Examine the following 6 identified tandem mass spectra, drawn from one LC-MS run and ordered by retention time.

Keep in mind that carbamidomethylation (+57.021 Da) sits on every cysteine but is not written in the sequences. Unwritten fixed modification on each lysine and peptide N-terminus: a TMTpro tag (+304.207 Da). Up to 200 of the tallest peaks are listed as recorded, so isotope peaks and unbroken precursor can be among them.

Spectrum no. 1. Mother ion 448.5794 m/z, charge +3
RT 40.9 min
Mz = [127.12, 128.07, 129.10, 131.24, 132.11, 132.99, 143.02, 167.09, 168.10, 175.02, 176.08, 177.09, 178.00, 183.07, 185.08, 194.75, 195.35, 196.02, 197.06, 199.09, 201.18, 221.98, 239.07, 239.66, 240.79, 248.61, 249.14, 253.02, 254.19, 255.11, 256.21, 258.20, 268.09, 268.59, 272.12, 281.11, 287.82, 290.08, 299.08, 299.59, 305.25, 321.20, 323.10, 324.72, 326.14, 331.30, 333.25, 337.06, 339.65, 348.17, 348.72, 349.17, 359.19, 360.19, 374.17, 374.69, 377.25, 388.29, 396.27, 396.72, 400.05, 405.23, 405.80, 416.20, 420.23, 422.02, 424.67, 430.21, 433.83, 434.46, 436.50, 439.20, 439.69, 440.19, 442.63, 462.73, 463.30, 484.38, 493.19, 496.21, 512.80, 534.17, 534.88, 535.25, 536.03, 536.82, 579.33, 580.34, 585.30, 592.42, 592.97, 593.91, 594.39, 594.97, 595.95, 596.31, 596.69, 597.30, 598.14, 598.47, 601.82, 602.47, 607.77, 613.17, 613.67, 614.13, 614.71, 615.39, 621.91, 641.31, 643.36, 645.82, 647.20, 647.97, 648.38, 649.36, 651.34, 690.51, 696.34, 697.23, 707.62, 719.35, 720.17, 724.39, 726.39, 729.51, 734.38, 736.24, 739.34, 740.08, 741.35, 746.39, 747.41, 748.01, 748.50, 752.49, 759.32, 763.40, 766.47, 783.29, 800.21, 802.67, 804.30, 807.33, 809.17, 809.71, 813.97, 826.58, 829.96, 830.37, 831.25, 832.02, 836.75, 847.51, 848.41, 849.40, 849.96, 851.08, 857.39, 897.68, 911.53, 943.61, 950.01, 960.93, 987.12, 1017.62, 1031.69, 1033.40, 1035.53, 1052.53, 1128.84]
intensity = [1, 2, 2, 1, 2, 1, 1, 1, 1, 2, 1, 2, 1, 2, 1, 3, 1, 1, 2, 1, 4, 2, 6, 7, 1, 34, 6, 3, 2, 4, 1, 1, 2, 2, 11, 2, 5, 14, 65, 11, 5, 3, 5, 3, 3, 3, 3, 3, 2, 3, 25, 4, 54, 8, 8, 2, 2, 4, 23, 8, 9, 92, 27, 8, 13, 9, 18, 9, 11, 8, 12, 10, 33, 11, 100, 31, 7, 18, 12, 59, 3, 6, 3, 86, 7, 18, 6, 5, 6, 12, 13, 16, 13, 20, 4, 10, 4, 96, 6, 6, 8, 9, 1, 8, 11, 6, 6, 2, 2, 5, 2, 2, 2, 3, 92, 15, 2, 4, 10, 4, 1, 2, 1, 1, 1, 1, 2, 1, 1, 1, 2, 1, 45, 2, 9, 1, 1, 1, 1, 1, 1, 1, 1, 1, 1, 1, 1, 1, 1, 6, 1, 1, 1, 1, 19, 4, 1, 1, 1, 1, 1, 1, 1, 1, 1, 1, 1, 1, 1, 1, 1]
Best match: DDLVTHSPR
Estimated probability: 0.99
Modified residues: only the fixed ones | Molecular formula: C51[13C]7H95N15[15N]2O19 | Monoisotopic mass: 1342.7166 Da | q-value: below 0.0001 | Precursor neutral mass: 1342.716 Da | Order not fixed by the main ion series: none
Matched peaks:
442.63: p-H2O+++
597.30: y5
405.23: y7++
648.38: b3
535.25: b2
299.08: y5++
496.21: y4
359.19: y3
747.41: b4
248.61: y4++
462.73: y8++
348.72: y6++
396.27: y7-H2O++
848.41: b5
424.67: b5++
484.38: b6-H2O++
536.82: b7++
649.36: b3 isotope
420.23: b1
493.19: b6++
272.12: y2
696.34: y6
374.17: b4++
360.19: y3 isotope
585.30: b8++
598.14: y5 isotope
579.33: y5-H2O
255.11: y2-NH3
849.40: b5 isotope
697.23: y6 isotope
175.02: y1

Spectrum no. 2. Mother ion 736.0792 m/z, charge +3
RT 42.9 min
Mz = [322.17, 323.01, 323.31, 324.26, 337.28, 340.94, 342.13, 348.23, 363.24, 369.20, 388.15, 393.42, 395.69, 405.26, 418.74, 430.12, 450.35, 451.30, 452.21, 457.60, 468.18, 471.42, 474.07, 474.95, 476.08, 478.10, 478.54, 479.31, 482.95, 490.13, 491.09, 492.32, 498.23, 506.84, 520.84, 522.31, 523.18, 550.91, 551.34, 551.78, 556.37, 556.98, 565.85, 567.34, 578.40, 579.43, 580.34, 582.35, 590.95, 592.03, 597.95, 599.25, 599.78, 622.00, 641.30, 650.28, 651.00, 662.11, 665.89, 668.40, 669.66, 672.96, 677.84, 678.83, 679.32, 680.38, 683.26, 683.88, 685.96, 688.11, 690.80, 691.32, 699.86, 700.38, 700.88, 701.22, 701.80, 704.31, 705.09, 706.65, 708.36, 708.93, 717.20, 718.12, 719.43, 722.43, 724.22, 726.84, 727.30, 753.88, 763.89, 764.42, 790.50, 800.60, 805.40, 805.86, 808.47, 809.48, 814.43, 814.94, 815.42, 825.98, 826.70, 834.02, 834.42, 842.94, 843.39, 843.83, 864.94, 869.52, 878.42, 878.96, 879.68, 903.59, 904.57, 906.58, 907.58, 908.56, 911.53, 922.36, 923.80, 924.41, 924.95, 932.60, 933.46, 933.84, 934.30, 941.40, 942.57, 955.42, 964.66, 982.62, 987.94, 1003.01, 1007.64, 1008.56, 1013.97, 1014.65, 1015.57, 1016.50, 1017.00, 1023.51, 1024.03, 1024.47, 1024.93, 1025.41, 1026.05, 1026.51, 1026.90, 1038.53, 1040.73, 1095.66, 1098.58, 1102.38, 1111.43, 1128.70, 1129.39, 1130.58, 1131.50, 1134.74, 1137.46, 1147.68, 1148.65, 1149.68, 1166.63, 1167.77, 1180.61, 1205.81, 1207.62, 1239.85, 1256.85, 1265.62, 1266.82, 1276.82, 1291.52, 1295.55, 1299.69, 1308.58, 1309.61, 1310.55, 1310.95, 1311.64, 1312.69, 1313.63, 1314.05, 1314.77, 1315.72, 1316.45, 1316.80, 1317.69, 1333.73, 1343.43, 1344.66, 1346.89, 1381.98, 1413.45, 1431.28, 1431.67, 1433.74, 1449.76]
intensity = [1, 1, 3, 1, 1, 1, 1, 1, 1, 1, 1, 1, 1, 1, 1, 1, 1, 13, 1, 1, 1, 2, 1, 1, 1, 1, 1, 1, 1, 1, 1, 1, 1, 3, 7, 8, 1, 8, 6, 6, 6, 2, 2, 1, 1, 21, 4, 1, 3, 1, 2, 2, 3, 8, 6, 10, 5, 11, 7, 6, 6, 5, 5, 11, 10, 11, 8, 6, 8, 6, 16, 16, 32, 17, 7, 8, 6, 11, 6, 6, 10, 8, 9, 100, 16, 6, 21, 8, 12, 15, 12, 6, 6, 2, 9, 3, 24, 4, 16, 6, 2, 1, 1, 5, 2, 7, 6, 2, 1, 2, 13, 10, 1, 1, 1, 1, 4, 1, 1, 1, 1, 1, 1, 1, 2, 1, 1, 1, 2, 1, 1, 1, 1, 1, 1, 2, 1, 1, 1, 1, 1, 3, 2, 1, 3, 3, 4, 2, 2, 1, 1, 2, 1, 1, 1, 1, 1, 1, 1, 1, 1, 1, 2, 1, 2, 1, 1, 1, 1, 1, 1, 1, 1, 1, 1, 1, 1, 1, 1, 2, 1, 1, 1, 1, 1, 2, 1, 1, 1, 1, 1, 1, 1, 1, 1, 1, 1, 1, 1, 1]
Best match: FGHGTHVASTVAGTGAK
Estimated probability: 0.99
Modified residues: only the fixed ones | Molecular formula: C85[13C]14H158N24[15N]4O28 | Monoisotopic mass: 2205.2151 Da | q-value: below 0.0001 | Precursor neutral mass: 2205.216 Da | Order not fixed by the main ion series: F1-H6, V7-A8, A12-G13
Matched peaks:
699.86: b11++
808.47: y6
579.43: y3
814.43: b14++
690.80: b11-H2O++
719.43: y5-H2O
878.42: b16++ or y16++
451.30: y1
763.89: b13++
680.38: y4
650.28: b10++
805.40: b14-H2O++
522.31: y2
842.94: b15++
790.50: y6-H2O
907.58: y7
809.48: y6 isotope
580.34: y3 isotope
599.78: b9++
1095.66: y9
471.42: b6++
1008.56: y8
452.21: y1 isotope
523.18: y2 isotope
908.56: y7 isotope

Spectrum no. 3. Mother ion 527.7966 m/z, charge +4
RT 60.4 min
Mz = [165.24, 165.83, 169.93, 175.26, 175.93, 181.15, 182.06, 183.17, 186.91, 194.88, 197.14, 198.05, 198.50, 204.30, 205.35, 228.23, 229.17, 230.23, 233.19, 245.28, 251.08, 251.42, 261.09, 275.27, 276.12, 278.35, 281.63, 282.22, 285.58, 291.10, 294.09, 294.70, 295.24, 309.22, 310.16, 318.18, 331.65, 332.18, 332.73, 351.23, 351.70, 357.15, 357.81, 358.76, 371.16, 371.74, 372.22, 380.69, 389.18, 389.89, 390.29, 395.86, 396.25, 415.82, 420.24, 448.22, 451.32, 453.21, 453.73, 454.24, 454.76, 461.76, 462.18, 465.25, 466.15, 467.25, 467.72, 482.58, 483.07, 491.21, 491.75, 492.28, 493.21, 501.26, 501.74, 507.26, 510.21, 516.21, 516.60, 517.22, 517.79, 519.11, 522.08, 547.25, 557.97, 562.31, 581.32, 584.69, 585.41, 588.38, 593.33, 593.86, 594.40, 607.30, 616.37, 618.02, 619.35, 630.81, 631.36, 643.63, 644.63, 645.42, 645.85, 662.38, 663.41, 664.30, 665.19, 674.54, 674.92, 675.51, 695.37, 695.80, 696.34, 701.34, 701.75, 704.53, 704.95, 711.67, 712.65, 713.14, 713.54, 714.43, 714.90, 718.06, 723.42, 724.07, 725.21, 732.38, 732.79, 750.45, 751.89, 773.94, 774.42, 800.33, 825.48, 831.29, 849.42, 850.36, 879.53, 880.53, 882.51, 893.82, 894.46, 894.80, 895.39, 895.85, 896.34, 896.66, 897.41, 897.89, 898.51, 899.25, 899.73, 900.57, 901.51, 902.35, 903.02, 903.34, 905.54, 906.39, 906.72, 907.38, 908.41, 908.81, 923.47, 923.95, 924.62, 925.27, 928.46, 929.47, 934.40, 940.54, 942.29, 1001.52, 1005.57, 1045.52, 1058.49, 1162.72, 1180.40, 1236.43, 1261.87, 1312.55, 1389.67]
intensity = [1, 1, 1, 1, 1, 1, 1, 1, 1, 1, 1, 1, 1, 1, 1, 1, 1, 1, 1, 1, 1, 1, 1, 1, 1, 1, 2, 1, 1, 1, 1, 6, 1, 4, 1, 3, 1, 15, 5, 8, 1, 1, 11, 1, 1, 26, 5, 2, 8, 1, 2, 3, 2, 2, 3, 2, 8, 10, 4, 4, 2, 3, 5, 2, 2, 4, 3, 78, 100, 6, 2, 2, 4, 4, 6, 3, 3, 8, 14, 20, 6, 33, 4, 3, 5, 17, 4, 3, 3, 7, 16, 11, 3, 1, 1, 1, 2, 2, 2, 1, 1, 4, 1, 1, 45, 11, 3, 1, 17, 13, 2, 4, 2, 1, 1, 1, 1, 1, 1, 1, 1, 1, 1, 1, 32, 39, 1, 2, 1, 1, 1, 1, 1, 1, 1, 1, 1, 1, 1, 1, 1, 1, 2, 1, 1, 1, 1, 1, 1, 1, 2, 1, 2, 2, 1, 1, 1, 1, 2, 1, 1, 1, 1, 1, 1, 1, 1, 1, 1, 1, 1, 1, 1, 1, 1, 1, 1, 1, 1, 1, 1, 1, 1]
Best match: DAATPYQGAVELHK
Estimated probability: 0.99
Modified residues: only the fixed ones | Molecular formula: C82[13C]14H152N20[15N]4O28 | Monoisotopic mass: 2107.1559 Da | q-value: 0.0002 | Precursor neutral mass: 2107.157 Da | Order not fixed by the main ion series: Q7-A9
Matched peaks:
483.07: y10+++
663.41: b4
723.42: y10++
517.22: b7-H2O++
562.31: b3
674.92: y9++
593.33: y8++
332.18: b4++
516.60: y11+++
664.30: b4 isotope
351.23: y3++
451.32: y1
588.38: y2
491.21: b2
294.70: y2++
581.32: b9-H2O++
645.42: b4-H2O
420.24: b1
415.82: y4++
695.37: b11-H2O++
465.25: y5++

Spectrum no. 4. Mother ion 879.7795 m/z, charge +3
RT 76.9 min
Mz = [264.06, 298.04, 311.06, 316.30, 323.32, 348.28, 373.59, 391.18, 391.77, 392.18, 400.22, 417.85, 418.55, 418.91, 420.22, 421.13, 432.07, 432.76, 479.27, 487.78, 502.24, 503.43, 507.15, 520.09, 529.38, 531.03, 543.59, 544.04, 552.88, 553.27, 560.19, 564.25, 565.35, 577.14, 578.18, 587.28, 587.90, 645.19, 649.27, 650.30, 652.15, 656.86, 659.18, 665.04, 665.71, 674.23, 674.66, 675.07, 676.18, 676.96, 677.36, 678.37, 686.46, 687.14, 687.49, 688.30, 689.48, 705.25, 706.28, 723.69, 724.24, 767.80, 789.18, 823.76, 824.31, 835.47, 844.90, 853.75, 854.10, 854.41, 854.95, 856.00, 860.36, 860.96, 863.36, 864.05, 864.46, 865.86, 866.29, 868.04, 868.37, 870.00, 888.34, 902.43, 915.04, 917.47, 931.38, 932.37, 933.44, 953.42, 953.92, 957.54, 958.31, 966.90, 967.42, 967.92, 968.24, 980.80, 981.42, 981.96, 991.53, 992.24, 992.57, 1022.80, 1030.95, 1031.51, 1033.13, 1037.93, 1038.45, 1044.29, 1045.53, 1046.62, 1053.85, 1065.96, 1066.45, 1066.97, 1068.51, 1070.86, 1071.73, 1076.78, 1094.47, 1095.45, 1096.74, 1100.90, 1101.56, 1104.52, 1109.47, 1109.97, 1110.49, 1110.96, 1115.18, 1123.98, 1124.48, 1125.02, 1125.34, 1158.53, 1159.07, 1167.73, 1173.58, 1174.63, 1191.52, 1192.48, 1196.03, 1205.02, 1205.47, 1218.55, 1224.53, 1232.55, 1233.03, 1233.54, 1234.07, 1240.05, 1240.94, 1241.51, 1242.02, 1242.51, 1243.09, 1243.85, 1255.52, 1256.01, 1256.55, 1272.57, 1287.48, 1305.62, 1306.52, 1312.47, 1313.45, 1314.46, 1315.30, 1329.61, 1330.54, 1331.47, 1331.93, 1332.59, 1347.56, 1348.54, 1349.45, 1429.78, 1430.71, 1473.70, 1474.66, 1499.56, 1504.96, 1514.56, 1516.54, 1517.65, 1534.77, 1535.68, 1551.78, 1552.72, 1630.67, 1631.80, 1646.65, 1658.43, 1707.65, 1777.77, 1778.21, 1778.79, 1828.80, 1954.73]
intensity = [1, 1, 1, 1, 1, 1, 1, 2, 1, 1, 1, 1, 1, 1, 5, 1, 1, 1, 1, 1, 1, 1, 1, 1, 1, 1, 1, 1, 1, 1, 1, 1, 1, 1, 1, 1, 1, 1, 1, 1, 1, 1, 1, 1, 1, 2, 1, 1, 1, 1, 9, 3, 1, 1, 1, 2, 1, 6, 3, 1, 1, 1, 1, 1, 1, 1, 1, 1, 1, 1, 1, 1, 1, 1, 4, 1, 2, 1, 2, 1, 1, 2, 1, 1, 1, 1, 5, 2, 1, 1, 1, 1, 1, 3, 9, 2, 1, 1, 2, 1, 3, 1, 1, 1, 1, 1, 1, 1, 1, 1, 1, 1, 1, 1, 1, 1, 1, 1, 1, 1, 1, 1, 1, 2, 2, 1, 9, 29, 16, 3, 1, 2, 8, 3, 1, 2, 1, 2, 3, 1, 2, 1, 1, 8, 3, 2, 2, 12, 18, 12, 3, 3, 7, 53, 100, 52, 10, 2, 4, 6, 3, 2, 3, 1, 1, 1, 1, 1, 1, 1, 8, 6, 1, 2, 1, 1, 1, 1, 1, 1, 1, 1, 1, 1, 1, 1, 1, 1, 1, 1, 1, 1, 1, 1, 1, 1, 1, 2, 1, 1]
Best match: DSGLWQLSVPYRPEQGESER
Estimated probability: 0.99
Modified residues: only the fixed ones | Molecular formula: C109[13C]7H178N30[15N]2O38 | Monoisotopic mass: 2636.3155 Da | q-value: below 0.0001 | Precursor neutral mass: 2636.317 Da | Order not fixed by the main ion series: S2-L4, L7-R12, P13-E14, Q15-E17, S18-R20
Matched peaks:
1109.97: y19++
1233.54: y10-NH3
1232.55: b19++ or y10-H2O
677.36: b4
967.42: b14++
1330.54: y11-NH3
1331.47: y11-NH3 isotope
705.25: y6
931.38: y8
420.22: b1
863.36: b5
1173.58: b8-H2O
706.28: y6 isotope
678.37: b4 isotope
991.53: b6
688.30: y6-NH3
1272.57: b9-H2O
391.18: y3
932.37: y8 isotope
1174.63: b8-H2O isotope
689.48: y6-NH3 isotope
421.13: b1 isotope

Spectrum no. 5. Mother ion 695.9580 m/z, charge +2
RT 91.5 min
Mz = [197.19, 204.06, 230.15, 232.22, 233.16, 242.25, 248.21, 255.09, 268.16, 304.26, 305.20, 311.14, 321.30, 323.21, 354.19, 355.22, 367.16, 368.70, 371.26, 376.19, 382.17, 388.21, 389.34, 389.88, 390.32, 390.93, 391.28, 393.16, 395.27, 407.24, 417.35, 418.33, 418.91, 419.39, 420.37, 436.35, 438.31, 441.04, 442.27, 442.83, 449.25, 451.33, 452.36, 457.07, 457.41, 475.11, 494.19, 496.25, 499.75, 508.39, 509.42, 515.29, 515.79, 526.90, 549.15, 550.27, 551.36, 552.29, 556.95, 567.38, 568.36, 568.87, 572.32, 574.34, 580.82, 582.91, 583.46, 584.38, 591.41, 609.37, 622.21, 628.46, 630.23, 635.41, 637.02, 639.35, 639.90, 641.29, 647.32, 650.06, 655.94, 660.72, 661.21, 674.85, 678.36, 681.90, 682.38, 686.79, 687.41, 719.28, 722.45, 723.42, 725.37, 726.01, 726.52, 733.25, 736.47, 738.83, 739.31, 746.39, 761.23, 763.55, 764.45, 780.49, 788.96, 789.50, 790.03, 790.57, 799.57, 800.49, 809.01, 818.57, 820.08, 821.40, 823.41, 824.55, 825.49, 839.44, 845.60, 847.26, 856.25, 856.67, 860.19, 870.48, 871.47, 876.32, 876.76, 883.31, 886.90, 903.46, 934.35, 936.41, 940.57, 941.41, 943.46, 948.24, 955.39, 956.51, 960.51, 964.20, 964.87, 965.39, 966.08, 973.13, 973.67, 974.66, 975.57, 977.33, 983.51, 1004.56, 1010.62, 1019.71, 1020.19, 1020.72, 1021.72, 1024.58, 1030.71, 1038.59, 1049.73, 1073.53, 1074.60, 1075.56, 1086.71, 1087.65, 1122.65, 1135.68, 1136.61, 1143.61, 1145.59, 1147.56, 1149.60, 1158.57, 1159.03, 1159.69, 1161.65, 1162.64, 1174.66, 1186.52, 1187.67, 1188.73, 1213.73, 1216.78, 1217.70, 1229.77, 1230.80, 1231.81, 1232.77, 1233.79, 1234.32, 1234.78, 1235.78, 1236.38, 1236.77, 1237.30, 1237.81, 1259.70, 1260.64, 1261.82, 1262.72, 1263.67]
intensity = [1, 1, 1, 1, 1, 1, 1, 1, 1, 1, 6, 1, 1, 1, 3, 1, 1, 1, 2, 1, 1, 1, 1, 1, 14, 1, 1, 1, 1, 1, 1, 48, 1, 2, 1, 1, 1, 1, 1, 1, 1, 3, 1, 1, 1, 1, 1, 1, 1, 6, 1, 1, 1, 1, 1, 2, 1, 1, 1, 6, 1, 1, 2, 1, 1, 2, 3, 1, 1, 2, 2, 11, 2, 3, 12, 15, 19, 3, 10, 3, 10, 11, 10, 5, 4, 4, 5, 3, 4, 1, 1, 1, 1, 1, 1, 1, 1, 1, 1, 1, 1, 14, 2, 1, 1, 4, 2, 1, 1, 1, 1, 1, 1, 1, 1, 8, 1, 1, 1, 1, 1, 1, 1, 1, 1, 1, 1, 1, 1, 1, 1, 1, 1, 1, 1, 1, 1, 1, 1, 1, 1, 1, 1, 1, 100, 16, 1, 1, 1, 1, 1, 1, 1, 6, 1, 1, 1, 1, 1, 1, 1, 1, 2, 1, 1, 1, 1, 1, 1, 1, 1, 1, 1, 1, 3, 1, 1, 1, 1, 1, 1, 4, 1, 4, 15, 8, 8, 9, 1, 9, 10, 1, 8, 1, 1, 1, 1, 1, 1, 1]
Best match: LPLPVPVPVR
Estimated probability: 0.99
Modified residues: only the fixed ones | Molecular formula: C61[13C]7H116N14[15N]2O14 | Monoisotopic mass: 1389.9032 Da | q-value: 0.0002 | Precursor neutral mass: 1389.901 Da | Order not fixed by the main ion series: P2-L3, P4-V5, P6-V7, P8-V9
Matched peaks:
973.67: y9
418.33: b1
974.66: y9 isotope
763.55: y7
390.32: a1
628.46: b3
824.55: b5
1020.72: b7
567.38: y5
1216.78: b9
354.19: y3-NH3
764.45: y7 isotope
568.36: y5 isotope
825.49: b5 isotope
1217.70: b9 isotope
1021.72: b7 isotope
355.22: y3-NH3 isotope

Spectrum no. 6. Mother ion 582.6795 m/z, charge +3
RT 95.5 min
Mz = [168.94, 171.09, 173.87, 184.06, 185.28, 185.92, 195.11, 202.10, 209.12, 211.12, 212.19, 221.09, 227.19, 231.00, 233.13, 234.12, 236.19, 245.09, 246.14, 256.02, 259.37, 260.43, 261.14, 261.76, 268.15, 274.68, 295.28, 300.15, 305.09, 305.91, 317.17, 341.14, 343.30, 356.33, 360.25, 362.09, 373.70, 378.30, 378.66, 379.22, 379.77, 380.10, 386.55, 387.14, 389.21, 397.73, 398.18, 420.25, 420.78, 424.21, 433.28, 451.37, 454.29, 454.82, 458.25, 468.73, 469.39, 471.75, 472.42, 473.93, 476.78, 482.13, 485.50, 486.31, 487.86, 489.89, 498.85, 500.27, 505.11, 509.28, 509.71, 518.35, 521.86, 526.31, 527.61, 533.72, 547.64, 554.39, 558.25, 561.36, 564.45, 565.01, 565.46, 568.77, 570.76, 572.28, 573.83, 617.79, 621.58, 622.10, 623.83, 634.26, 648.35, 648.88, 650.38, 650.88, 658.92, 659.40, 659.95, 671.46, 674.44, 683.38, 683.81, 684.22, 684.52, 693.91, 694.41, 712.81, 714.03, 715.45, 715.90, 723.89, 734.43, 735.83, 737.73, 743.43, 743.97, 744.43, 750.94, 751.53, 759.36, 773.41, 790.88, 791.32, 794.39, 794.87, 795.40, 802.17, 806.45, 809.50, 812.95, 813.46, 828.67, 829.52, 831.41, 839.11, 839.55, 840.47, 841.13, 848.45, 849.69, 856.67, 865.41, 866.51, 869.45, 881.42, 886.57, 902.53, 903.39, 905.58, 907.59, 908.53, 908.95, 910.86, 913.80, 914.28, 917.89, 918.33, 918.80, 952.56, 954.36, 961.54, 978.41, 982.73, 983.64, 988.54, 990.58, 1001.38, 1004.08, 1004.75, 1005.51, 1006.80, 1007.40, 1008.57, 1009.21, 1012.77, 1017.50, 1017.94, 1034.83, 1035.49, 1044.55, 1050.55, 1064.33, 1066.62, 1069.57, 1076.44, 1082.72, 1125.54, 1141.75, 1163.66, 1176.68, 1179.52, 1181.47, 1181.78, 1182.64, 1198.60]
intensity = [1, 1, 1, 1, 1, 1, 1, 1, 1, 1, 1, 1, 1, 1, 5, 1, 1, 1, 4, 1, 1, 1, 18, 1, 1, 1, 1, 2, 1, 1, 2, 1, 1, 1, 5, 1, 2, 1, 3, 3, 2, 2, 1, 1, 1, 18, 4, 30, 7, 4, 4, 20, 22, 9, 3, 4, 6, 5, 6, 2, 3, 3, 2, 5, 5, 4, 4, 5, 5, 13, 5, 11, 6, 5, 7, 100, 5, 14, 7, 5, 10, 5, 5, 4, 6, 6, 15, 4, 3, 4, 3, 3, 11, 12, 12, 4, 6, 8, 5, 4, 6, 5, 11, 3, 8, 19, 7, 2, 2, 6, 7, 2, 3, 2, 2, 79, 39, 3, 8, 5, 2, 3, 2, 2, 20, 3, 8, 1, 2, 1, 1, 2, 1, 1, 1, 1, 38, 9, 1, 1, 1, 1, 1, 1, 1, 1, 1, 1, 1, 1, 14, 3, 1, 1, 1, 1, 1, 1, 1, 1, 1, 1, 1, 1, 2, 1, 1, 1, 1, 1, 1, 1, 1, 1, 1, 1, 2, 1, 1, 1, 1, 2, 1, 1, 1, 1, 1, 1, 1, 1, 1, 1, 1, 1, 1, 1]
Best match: EAFAAIPAVAALAAR
Estimated probability: 0.90
Modified residues: only the fixed ones | Molecular formula: C74[13C]7H133N19[15N]2O21 | Monoisotopic mass: 1745.0160 Da | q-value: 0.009 | Precursor neutral mass: 1745.017 Da | Order not fixed by the main ion series: E1-A2, F3-A5, P7-A8, A10-A13, A14-R15
Matched peaks:
839.55: y9
420.25: y9++
454.29: b6++
794.39: b5
397.73: b5++
554.39: y6-H2O
907.59: b6
840.47: y9 isotope
750.94: b13++
572.28: y6
671.46: y7
246.14: y2
621.58: y13++
908.53: b6 isotope
476.78: y10++

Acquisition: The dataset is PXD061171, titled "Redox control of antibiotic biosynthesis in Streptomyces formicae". Organism(s): Streptomyces formicae. Recorded for this sample: material: whole-cell biomass; medium: SFM agar; time: 5 days growth. Protein digestion was performed with trypsin. Acquisition: CID on Orbitrap Eclipse. The fragment scans are low resolution (about ±0.5 m/z).